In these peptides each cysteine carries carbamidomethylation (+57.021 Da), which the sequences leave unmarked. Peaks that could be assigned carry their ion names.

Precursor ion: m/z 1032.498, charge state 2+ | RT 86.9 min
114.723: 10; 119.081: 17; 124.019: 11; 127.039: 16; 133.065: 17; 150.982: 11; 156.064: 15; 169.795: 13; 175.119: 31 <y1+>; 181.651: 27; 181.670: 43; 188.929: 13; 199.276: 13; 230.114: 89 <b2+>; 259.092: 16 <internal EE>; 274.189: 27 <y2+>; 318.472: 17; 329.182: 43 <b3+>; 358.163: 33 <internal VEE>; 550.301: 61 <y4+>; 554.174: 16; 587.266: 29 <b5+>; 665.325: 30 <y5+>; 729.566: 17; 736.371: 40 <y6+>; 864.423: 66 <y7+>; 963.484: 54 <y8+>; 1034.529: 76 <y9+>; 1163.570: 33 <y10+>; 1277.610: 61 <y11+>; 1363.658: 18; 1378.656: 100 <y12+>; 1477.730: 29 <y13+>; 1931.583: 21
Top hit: TQVEEVTNEAVQADFEVR, confident
Mods: none
Formula: C87H138N24O34
Monoisotopic mass: 2062.9807 Da
Bond coverage: 14 of 17
Source protein: Alanine--tRNA ligase (alaS, P9WFW7)
Protein positions: 630-647

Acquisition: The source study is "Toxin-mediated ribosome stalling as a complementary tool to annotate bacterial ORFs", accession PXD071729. Sample source (organism): Mycobacterium tuberculosis H37Rv. Proteolytic enzyme: trypsin. The mass spectrometer used for acquisition was Orbitrap Eclipse.